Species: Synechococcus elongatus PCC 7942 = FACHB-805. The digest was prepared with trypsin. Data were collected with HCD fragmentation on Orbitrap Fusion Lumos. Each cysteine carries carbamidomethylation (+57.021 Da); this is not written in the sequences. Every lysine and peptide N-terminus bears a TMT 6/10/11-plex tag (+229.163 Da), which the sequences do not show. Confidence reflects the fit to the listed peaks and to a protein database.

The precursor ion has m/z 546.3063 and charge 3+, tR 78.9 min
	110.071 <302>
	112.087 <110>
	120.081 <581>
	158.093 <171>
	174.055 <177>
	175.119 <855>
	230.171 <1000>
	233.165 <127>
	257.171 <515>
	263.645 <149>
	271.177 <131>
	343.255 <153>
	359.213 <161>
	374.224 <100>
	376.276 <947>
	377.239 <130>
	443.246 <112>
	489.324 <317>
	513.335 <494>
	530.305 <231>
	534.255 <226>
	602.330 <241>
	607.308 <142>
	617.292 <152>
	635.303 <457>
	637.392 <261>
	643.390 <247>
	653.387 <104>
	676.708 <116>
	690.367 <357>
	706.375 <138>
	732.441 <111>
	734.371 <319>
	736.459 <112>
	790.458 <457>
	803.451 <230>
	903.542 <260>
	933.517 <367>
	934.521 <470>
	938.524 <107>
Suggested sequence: SGCTVIFLNQLR (high, 99%)
Share of listed intensity explained: 48%; Order not fixed by the main ion series: S1-G2, N9-L11
Fragment assignments: 230.171 whole tag | 175.119 y(1) | 120.081 F immonium | 635.303 b(4) | 790.458 y(6) | 734.371 b(5) | 903.542 y(7) | 643.390 y(5) | 530.305 y(4) | 534.255 b(3) | 158.093 y(1)-NH3 | 617.292 b(4)-H2O | 607.308 a(4) | 706.375 a(5) | 271.177 y(2)-NH3 | 112.087 R-NH3 immonium | 374.224 b(2)